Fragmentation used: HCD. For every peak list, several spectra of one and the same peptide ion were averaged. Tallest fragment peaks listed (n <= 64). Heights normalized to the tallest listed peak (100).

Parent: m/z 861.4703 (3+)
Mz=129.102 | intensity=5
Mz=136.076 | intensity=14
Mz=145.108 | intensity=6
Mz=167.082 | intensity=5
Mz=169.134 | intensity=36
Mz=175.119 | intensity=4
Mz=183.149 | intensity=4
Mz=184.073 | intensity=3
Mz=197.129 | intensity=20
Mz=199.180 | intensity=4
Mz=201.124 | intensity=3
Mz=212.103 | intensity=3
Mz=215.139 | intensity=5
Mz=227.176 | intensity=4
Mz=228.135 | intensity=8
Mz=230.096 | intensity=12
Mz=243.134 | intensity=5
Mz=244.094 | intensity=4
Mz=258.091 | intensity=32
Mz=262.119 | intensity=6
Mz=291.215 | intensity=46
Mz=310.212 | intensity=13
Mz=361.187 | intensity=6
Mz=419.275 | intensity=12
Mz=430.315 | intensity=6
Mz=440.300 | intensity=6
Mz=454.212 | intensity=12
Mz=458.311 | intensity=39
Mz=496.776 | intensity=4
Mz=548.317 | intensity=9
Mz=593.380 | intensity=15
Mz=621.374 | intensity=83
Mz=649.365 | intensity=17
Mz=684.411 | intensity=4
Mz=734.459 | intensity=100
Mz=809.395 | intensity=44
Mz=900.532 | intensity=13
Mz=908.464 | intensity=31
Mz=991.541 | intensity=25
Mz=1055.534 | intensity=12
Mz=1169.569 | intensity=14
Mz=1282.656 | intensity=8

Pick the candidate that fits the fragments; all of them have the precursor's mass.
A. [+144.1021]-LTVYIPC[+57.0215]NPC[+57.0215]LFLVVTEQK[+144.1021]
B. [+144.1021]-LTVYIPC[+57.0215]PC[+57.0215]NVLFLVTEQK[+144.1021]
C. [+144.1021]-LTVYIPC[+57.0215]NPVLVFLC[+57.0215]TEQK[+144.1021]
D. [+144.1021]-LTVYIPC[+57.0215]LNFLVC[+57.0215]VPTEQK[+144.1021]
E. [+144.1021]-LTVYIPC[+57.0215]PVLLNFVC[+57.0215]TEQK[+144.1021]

E, that is, [+144.1021]-LTVYIPC[+57.0215]PVLLNFVC[+57.0215]TEQK[+144.1021].

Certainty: confident
Fragment annotation:
291.215 y1
419.275 y2
548.317 y3
649.365 y4
809.395 y5
908.464 y6
1055.534 y7
1169.569 y8
1282.656 y9
458.311 b3
621.374 b4
734.459 b5
991.541 b7
440.300 b3-H2O
430.315 a3
593.380 a4
169.134 int PV-CO
197.129 int PV
199.180 int LL-CO
201.124 int TV
227.176 int LL
228.135 int LN
230.096 int PC[+57.0215]-CO
258.091 int PC[+57.0215]
262.119 int NF
310.212 int PVL
361.187 int NFV
454.212 int PC[+57.0215]PV
684.411 int PVLLNF
136.076 imm. Y
145.108 whole tag